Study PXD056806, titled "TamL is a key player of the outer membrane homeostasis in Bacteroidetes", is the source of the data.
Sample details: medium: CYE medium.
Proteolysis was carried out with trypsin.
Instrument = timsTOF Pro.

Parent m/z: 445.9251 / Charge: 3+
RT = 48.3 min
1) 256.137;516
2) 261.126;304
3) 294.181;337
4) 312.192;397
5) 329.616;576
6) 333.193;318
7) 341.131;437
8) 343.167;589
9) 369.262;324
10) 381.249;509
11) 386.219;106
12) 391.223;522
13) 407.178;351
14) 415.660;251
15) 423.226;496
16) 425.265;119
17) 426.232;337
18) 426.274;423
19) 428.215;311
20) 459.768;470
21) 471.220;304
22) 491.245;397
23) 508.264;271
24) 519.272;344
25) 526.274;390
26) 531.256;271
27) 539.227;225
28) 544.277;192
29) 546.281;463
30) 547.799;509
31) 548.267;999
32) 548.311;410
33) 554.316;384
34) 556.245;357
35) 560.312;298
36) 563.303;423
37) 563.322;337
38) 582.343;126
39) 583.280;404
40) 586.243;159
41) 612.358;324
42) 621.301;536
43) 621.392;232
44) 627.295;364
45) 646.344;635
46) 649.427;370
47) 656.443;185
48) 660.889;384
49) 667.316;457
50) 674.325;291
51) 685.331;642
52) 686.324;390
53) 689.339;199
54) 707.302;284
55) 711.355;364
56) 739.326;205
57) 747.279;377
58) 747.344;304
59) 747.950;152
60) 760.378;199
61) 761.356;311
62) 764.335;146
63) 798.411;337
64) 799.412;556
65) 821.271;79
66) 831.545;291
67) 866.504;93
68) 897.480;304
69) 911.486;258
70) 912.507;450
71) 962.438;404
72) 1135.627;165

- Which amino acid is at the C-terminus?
  Lysine, i.e. K.

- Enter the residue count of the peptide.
  The peptide is 12 residues long.

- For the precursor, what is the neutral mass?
  Subtract 1.00728 from the m/z and multiply the result by 3: 1334.753 Da.

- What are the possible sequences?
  {"IPTLILHGTQDK": "99%"}

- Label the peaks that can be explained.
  {"b3-18": 294.181, "b3": 312.192, "y6^2": 343.167, "y4": 491.245, "y5": 548.267, "y10-18^2": 554.316, "y10^2": 563.322, "y6-18": 667.316, "y6": 685.331, "y7": 798.411, "y8": 911.486}

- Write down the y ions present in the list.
  y4, y5, y6, y7, y8 and y10.

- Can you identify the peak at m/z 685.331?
  m/z 685.331: y6, the last 6 residues (HGTQDK), charge 1+.

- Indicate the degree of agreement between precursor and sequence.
  Referenced to the computed m/z of 445.9259, the error is -1.7 ppm.